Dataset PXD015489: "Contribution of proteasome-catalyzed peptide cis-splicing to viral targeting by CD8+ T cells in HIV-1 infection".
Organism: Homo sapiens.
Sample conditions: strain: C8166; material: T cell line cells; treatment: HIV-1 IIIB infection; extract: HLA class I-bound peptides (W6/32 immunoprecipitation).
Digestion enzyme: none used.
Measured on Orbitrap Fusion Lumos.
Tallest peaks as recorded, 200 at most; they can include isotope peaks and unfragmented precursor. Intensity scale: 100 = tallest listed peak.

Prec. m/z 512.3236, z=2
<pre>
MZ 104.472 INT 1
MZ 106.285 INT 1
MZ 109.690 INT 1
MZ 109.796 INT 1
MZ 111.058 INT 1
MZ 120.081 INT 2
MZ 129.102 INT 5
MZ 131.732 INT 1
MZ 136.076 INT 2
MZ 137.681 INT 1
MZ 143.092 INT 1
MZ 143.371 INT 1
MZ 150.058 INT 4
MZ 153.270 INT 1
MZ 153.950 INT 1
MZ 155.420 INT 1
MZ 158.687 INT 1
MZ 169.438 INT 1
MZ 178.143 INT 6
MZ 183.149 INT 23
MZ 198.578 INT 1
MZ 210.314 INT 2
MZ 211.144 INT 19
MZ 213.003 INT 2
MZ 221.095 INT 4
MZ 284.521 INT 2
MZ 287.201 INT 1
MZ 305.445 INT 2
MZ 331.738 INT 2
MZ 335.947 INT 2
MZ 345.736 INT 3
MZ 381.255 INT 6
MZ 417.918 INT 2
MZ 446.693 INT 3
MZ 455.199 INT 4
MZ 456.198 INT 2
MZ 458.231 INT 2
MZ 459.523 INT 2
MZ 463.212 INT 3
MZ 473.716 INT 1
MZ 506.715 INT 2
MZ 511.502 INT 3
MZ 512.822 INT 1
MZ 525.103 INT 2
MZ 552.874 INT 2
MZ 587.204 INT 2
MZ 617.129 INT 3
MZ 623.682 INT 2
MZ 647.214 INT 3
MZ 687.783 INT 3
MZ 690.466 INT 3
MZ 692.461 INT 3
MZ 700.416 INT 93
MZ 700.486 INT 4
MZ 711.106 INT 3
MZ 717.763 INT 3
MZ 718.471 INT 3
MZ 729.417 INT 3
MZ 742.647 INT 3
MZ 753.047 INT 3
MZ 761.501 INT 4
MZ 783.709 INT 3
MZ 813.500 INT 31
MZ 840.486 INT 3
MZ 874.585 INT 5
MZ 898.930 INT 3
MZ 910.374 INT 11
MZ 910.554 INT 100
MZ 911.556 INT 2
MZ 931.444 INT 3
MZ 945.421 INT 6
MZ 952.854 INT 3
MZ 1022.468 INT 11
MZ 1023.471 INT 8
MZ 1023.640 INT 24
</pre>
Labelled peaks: 150.058 -> y1, 221.095 -> y2, 700.416 -> y6, 813.500 -> y7, 910.554 -> y8, 211.144 -> b2, 690.466 -> b6, 345.736 -> b6++, 874.585 -> b8, 183.149 -> a2, 1023.640 -> parent, 911.556 -> y8 M+1
ID: IPLPRLLAM, probability 99%
Chemical formula: C48H86N12O10S; Calculated monoisotopic mass: 1022.6311 Da; Intensity explained: 65%; Cleavages seen: 6 of 8; Source protein: Nucleolar pre-ribosomal-associated protein 1 (URB1, O60287); Protein positions: 417-425; Protein's organism: Homo sapiens; Observed mass: 1022.633 Da; Order not fixed by the main ion series: P4-L6